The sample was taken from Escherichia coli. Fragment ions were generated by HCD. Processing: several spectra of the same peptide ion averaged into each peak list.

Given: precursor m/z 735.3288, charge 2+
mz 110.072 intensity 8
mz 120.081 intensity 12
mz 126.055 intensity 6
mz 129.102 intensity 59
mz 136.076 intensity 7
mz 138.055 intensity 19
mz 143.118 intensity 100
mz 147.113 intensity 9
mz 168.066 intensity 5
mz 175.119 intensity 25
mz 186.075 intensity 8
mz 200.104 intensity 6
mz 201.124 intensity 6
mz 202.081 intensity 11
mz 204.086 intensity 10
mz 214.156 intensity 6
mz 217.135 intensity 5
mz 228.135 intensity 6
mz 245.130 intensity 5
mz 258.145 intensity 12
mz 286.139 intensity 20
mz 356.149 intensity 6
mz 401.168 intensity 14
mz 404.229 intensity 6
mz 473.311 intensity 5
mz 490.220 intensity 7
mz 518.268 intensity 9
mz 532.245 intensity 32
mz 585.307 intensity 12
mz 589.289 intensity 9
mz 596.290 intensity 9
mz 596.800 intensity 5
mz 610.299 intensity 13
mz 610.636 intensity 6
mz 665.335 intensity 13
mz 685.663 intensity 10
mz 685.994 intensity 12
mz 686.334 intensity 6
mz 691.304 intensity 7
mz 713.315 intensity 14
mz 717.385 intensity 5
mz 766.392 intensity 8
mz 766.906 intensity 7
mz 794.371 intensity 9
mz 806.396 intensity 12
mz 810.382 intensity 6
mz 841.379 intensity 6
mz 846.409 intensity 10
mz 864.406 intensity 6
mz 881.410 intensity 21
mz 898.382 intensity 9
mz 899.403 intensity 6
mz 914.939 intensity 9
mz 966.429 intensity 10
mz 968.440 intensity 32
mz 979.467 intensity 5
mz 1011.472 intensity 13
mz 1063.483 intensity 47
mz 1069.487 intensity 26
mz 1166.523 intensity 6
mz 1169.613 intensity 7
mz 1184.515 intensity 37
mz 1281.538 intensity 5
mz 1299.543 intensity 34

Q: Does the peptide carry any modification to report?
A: Yes. Modification list: carbamidomethylation on the N-terminus.

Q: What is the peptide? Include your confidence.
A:
1) [Carbamidomethyl]-LDDTSSEFNTQR (confidence 0.85)
2) LD[Carbamidomethyl]DTSSEFNTQR (confidence 0.10)
The fragments leave the site open.

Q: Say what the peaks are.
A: {"Imm-F": 120.08, "a1": 143.12, "y1": 175.12, "a2": 258.15, "b2": 286.14, "b3": 401.17, "y3": 404.23, "y4": 518.27, "y5": 665.34, "y6": 794.37, "y7": 881.41, "y8": 968.44, "y9": 1069.49, "y10": 1184.52, "y11-18": 1281.54, "y11": 1299.54}

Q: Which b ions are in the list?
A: b2 and b3.

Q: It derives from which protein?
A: Succinate dehydrogenase flavoprotein subunit (sdhA, P0AC41), residues 499 to 510.

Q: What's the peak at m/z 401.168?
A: m/z 401.168, ion b3, the first 3 residues (LDD), charge 1+.